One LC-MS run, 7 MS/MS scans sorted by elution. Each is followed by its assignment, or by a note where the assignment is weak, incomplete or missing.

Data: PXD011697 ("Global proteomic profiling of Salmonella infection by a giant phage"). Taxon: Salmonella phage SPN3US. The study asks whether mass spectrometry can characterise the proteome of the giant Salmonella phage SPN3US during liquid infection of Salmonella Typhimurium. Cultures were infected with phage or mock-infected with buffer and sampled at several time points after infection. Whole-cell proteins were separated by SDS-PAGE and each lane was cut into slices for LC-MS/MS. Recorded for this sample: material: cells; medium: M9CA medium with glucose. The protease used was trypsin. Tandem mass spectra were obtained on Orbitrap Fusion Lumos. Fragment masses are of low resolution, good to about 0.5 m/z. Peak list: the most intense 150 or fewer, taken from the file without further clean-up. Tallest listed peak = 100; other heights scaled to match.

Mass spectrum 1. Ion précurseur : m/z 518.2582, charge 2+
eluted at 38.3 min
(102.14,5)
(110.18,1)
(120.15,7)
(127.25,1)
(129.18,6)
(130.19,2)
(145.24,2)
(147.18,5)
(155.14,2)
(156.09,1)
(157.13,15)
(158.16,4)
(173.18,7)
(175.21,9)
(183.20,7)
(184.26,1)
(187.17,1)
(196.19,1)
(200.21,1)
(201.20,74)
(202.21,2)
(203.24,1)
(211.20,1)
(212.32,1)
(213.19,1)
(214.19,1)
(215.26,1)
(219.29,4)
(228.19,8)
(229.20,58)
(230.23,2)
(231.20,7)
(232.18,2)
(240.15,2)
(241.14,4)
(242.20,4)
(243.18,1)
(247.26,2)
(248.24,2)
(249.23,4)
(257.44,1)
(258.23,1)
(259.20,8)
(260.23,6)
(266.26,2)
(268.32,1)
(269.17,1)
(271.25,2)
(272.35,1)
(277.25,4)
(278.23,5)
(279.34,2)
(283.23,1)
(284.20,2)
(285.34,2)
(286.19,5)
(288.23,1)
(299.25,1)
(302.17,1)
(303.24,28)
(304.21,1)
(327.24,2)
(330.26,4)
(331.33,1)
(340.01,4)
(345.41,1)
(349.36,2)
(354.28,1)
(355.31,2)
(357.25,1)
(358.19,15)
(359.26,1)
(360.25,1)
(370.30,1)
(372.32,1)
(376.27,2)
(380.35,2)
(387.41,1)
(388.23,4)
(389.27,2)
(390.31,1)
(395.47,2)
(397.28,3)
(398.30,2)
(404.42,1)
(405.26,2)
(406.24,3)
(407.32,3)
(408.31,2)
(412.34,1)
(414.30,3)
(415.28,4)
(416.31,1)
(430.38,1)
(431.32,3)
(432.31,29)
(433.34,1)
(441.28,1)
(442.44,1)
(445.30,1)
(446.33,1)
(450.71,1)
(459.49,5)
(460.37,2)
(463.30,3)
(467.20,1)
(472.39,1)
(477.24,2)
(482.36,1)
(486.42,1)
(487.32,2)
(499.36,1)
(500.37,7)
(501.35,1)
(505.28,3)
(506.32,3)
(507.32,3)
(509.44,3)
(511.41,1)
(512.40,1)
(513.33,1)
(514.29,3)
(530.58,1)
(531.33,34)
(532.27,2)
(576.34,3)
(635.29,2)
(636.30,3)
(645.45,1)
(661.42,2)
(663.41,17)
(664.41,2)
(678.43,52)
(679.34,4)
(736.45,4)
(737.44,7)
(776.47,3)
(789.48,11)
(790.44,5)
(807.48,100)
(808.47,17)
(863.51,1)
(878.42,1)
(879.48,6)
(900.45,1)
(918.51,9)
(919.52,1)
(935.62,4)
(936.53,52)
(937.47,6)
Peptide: VEEFVEQR (0.99)
Modifications: none
Calculated mass: 1034.5033 Da
Cleavages seen: 7 of 7
Order taken from the database: none
Annotated peaks: 120.15 immonium F | 157.13 y1-H2O | 175.21 y1 | 201.20 a2 | 229.20 b2 | 286.19 y2-NH3 | 303.24 y2 | 330.26 a3 | 358.19 b3 | 359.26 b3 M+1 | 414.30 y3-H2O | 415.28 y3-NH3 | 416.31 y3-NH3 M+1 | 432.31 y3 | 433.34 y3 M+1 | 505.28 b4 | 514.29 y4-NH3 | 531.33 y4 | 532.27 y4 M+1 | 576.34 a5 | 661.42 y5-NH3 | 678.43 y5 | 679.34 y5 M+1 | 789.48 y6-H2O | 807.48 y6 | 808.47 y6 M+1 | 918.51 y7-H2O | 936.53 y7 | 937.47 y7 M+1

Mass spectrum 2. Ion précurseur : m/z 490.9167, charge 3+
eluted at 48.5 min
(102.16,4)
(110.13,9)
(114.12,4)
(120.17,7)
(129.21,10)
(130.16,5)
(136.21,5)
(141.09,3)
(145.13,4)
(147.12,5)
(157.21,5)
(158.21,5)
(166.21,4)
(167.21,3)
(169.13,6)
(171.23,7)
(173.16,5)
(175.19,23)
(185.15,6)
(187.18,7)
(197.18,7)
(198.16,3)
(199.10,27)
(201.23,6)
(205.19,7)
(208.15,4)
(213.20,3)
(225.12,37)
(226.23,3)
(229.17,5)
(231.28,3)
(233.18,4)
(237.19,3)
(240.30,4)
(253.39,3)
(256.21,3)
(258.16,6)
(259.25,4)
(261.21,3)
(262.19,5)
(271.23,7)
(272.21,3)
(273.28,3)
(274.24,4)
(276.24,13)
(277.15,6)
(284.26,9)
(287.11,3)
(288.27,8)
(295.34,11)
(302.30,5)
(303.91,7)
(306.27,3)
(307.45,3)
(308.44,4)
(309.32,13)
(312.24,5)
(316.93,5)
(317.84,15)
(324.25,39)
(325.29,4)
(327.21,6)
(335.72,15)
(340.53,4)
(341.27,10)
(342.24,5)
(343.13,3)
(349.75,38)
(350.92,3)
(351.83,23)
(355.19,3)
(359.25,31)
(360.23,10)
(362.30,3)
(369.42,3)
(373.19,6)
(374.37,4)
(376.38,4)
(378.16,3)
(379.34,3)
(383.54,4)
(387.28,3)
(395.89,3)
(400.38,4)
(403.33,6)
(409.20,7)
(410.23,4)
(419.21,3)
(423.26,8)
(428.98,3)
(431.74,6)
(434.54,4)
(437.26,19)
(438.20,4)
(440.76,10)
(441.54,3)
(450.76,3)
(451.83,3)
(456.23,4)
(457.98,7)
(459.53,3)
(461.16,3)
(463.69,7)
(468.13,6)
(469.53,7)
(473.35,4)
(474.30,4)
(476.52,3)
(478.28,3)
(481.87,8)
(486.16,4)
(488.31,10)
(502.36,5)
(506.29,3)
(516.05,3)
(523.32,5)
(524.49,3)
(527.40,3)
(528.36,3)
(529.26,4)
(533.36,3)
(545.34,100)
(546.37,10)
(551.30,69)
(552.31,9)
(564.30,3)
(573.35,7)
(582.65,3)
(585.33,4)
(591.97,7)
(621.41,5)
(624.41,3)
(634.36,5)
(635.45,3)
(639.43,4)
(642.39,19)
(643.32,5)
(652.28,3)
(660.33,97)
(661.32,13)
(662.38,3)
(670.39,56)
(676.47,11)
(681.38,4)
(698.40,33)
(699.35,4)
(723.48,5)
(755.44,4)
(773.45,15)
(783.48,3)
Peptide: SHVINM(ox)LDGEALR (0.99)
Modifications: oxidation on M6
Calculated mass: 1469.7297 Da
Cleavages seen: 11 of 12
Order taken from the database: S1-H2
Annotated peaks: 110.13 immonium H | 175.19 y1 | 225.12 b2 | 276.24 b5++ | 288.27 y2 | 324.25 b3 | 349.75 b6++ | 359.25 y3 | 360.23 y3 M+1 | 437.26 b4 | 438.20 b4 M+1 | 488.31 y4 | 545.34 y5 | 546.37 y5 M+1 | 551.30 b5 | 552.31 b5 M+1 | 642.39 y6-H2O | 660.33 y6 | 661.32 y6 M+1 | 698.40 b6 | 699.35 b6 M+1 | 773.45 y7

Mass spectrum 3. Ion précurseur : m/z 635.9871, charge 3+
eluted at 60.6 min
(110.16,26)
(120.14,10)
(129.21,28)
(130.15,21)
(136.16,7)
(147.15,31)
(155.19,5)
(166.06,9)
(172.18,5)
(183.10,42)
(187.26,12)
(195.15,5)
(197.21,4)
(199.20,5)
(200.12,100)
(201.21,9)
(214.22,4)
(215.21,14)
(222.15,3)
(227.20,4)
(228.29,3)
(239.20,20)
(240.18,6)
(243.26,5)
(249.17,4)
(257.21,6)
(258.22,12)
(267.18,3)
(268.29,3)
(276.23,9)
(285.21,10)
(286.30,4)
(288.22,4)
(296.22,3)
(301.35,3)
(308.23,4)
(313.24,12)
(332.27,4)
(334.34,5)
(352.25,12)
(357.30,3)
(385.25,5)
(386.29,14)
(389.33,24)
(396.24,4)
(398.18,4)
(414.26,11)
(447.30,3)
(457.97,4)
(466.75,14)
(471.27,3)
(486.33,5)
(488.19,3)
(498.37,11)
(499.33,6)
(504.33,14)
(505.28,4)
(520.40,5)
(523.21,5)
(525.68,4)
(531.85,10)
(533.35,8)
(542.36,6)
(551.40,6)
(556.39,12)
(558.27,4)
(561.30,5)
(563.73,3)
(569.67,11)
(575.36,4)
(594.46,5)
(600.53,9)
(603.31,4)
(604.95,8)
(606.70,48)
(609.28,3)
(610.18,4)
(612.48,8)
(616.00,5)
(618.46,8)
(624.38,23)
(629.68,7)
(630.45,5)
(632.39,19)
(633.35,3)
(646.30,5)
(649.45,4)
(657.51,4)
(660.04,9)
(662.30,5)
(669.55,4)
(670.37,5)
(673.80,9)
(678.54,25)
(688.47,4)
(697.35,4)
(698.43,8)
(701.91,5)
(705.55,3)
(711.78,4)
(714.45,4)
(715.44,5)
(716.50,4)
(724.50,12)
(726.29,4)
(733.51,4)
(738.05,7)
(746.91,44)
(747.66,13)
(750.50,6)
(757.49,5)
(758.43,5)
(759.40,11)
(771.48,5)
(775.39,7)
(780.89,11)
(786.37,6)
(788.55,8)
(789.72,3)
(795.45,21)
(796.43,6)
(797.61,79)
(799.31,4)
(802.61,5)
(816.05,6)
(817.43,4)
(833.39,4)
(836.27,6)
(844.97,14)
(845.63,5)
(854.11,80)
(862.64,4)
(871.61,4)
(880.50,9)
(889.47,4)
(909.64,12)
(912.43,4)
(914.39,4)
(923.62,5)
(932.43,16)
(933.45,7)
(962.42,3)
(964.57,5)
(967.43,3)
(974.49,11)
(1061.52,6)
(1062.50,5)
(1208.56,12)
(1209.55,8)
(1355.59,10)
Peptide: AQITHFFEHYKDLEK (0.99)
Modifications: none
Calculated mass: 1904.9421 Da
Cleavages seen: 13 of 14
Order taken from the database: A1-Q2
Annotated peaks: 110.16 immonium H | 120.14 immonium F | 129.21 y1-H2O | 136.16 immonium Y | 147.15 y1 | 172.18 a2 | 183.10 b2-NH3 | 200.12 b2 | 258.22 y2-H2O | 276.23 y2 | 285.21 a3 | 296.22 b3-NH3 | 313.24 b3 | 386.29 a4 | 389.33 y3 | 396.24 b4-H2O | 414.26 b4 | 466.75 y7++ | 498.37 y11+++ | 504.33 y4 | 505.28 y4 M+1 | 533.35 b5-H2O | 551.40 b5 | 556.39 b9++ | 569.67 y13+++ | 632.39 y5 | 633.35 y5 M+1 | 678.54 y10++ | 698.43 b6 | 701.91 b11++ | 746.91 y11++ | 759.40 b12++ | 788.55 y12-H2O++ | 795.45 y6 | 796.43 y6 M+1 | 797.61 y12++ | 844.97 y13-H2O++ | 854.11 y13++ | 880.50 b14++ | 932.43 y7 | 933.45 y7 M+1 | 974.49 b8 | 1061.52 y8 | 1208.56 y9 | 1209.55 y9 M+1 | 1355.59 y10

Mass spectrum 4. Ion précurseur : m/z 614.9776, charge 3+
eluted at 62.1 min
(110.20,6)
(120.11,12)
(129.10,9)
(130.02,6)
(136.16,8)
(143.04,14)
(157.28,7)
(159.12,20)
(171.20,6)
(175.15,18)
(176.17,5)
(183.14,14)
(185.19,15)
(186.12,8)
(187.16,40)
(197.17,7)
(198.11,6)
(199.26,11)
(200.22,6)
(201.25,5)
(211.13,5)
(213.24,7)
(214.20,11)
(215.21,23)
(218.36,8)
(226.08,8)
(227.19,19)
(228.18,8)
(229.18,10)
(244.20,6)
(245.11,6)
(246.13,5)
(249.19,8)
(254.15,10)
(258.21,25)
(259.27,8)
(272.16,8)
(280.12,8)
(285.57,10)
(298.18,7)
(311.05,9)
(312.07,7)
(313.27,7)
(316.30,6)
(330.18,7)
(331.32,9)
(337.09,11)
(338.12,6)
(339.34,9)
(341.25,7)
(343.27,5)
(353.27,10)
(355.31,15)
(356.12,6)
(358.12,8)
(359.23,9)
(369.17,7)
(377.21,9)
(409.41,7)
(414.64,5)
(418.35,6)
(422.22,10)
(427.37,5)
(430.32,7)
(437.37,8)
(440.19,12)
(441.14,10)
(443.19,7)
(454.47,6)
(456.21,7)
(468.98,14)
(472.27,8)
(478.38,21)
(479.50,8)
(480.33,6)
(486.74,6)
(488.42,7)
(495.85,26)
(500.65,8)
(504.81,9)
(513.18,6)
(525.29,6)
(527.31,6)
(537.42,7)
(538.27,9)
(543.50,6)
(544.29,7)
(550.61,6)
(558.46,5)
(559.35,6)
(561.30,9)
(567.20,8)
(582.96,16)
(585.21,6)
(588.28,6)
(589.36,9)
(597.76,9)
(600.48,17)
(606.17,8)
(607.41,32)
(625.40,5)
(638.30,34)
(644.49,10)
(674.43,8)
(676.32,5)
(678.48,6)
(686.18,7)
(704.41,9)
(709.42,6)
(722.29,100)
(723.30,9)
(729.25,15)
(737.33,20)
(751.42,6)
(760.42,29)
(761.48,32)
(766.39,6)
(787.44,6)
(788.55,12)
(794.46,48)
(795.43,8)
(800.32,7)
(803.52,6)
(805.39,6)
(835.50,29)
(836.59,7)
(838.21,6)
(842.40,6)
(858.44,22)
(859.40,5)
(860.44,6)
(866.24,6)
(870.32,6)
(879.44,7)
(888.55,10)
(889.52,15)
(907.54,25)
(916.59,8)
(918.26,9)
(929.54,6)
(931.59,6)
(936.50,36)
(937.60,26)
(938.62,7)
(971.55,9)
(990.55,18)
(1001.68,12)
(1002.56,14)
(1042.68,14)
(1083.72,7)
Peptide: SDIHNAVGITLDETTTR (0.99)
Modifications: none
Calculated mass: 1841.9119 Da
Cleavages seen: 12 of 16
Order taken from the database: S1-I3, N5-A6
Annotated peaks: 110.20 immonium H | 175.15 y1 | 227.19 b4++ | 258.21 y2-H2O | 298.18 b3-H2O | 316.30 b3 | 359.23 y3-H2O | 377.21 y3 | 468.98 y8++ | 478.38 y4 | 479.50 y4 M+1 | 495.85 b10-H2O++ | 504.81 b10++ | 525.29 y9++ | 561.30 b11++ | 589.36 y5-H2O | 607.41 y5 | 638.30 b6 | 704.41 y6-H2O | 722.29 y6 | 723.30 y6 M+1 | 737.33 b7 | 794.46 b8 | 795.43 b8 M+1 | 835.50 y7 | 836.59 y7 M+1 | 889.52 b9-H2O | 907.54 b9 | 936.50 y8 | 937.60 y8 M+1 | 990.55 b10-H2O

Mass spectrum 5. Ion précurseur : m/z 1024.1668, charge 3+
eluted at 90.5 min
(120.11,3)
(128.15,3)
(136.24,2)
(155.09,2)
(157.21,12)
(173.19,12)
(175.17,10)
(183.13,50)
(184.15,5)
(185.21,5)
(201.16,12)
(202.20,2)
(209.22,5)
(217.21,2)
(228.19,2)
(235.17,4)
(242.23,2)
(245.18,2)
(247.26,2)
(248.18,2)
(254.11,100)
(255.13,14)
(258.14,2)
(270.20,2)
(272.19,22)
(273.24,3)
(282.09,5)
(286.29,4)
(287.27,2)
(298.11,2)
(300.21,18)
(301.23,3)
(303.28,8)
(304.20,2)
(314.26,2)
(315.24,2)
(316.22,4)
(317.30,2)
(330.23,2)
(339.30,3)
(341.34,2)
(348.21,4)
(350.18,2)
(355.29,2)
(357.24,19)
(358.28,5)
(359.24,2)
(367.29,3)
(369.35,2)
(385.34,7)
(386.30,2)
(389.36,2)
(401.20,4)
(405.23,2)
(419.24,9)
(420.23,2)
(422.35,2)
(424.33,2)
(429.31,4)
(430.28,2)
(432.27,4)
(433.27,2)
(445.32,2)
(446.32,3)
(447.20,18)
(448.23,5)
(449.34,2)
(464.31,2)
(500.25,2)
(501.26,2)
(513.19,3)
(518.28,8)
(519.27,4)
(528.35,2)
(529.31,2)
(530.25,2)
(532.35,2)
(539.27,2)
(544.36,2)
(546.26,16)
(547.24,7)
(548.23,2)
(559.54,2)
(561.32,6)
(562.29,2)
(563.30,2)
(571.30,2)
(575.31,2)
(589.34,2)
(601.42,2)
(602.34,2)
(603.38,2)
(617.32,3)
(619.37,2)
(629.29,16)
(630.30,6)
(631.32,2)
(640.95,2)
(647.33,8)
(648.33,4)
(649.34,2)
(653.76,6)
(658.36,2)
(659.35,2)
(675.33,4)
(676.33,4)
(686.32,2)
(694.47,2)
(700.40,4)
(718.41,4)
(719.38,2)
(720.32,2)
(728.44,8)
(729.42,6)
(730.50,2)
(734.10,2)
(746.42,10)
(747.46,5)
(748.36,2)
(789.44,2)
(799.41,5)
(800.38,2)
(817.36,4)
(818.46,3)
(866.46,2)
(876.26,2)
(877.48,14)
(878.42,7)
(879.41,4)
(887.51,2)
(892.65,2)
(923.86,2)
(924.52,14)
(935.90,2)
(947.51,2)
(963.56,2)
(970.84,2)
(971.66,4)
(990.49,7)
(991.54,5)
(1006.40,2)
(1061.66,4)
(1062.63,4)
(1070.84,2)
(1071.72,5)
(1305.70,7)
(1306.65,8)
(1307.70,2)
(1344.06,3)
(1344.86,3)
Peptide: VTAIPSDFVTVASTESC(cam)PFAIMANEEKR (0.99)
Modifications: carbamidomethylation on C17
Calculated mass: 3069.4787 Da
Cleavages seen: 13 of 27
Order taken from the database: V1-T2, P5-C17, P18-F19
Annotated peaks: 120.11 immonium F | 157.21 y1-H2O | 173.19 a2 | 175.17 y1 | 183.13 b2-H2O | 201.16 b2 | 254.11 b3-H2O | 272.19 b3 | 303.28 y2 | 357.24 a4 | 367.29 b4-H2O | 385.34 b4 | 386.30 b4 M+1 | 432.27 y3 | 464.31 b5-H2O | 544.36 y4-NH3 | 561.32 y4 | 562.29 y4 M+1 | 675.33 y5 | 728.44 y6-H2O | 746.42 y6 | 747.46 y6 M+1 | 877.48 y7 | 878.42 y7 M+1 | 990.49 y8 | 991.54 y8 M+1 | 1061.66 y9 | 1305.70 y11

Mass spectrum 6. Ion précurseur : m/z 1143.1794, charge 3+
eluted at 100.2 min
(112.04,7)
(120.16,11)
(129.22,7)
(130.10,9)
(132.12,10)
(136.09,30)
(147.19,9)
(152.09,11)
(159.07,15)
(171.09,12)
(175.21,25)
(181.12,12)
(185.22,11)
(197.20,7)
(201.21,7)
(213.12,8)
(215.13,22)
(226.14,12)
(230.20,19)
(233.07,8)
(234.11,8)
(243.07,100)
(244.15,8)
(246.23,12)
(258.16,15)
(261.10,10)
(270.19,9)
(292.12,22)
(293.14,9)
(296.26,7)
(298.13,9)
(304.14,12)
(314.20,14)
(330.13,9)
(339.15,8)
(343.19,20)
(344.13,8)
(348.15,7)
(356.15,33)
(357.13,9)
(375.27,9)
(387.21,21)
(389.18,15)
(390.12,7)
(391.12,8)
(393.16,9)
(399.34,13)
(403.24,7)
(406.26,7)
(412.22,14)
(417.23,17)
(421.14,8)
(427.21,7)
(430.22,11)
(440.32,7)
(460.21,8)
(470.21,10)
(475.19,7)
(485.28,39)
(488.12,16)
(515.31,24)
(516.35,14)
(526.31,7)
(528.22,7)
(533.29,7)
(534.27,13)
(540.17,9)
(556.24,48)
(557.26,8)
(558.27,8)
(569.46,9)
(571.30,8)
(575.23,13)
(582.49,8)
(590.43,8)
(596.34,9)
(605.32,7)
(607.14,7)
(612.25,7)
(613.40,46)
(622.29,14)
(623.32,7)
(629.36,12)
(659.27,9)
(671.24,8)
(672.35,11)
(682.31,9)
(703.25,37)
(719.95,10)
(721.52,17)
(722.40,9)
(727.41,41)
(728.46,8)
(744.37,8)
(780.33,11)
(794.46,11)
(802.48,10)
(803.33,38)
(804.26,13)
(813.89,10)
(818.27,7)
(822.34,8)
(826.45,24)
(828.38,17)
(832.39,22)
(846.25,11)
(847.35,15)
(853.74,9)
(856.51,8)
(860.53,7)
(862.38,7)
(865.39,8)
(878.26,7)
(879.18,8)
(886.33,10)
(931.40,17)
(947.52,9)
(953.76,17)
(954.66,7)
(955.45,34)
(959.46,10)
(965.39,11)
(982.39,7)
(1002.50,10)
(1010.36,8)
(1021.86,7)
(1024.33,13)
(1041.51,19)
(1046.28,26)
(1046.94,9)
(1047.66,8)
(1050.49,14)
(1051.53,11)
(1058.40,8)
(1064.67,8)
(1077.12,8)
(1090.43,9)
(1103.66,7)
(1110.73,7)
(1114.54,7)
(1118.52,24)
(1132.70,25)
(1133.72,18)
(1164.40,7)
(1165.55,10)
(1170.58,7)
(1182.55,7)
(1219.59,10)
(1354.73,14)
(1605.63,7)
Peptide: NDLSYAGNFLNM(ox)MFSTPC(cam)ETYEVNPVLER (0.50); NDLSYAGNFLNMM(ox)FSTPC(cam)ETYEVNPVLER (0.50)
The fragments leave the site open.
Annotated peaks (best match): 120.16 immonium F | 136.09 immonium Y | 175.21 y1 | 213.12 b2-NH3 | 230.20 b2 | 304.14 y2 | 343.19 b3 | 399.34 y3-H2O | 412.22 b4-H2O | 417.23 y3 | 430.22 b4 | 575.23 b5-H2O | 613.40 y5 | 703.25 b7-H2O | 721.52 b7 | 722.40 b7 M+1 | 727.41 y6 | 728.46 y6 M+1 | 803.33 y13++ | 826.45 y7 | 955.45 y8 | 965.39 b9-NH3 | 982.39 b9 | 1118.52 y9 | 1219.59 y10 | 1605.63 y13

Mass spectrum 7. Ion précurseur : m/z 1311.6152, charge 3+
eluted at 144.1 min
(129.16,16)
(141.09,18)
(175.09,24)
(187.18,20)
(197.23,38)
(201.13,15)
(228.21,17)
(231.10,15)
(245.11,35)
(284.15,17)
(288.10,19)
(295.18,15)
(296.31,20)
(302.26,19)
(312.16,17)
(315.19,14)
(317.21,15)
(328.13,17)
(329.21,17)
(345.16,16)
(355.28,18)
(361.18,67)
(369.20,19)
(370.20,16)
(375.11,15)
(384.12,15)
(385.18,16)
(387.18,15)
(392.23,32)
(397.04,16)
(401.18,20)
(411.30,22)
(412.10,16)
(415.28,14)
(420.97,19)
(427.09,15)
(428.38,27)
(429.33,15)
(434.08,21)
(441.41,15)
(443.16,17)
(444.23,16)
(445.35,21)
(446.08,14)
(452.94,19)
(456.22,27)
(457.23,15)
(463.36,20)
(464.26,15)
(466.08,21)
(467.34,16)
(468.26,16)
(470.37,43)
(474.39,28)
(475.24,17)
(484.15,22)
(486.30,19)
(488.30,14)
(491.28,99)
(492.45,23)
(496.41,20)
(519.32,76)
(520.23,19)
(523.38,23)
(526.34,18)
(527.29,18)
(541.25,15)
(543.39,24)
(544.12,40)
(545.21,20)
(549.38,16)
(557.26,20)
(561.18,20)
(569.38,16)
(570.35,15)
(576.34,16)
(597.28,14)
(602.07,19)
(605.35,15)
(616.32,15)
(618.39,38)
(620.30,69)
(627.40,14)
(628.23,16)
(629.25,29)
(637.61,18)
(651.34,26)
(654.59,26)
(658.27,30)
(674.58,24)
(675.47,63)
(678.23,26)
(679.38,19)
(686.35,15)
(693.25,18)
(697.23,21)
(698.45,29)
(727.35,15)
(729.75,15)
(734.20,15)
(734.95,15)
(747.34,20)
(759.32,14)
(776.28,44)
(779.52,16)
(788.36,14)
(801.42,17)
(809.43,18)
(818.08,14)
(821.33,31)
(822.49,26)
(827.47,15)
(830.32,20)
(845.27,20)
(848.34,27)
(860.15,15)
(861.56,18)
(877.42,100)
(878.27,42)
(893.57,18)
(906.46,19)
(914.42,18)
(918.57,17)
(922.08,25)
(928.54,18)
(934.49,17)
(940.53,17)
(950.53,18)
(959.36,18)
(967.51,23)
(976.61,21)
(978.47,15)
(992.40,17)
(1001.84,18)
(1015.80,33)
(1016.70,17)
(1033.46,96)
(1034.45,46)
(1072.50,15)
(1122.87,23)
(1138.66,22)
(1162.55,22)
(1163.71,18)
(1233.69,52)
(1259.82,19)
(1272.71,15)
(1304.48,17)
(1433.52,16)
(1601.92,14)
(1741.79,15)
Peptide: QLDLPMM(ox)VENNTSAYGTGFTVTIEAAEGVTTGVSAADR (0.45); QLDLPM(ox)MVENNTSAYGTGFTVTIEAAEGVTTGVSAADR (0.45)
The fragments leave the site open.
Annotated peaks (best match): 175.09 y1 | 361.18 y3 | 415.28 y4-NH3 | 470.37 b4 | 519.32 y5 | 520.23 y5 M+1 | 549.38 b5-H2O | 618.39 y6 | 675.47 y7 | 698.45 b6 | 776.28 y8 | 827.47 b7-H2O | 877.42 y9 | 878.27 y9 M+1 | 976.61 y10 | 1033.46 y11 | 1034.45 y11 M+1 | 1162.55 y12 | 1163.71 y12 M+1 | 1233.69 y13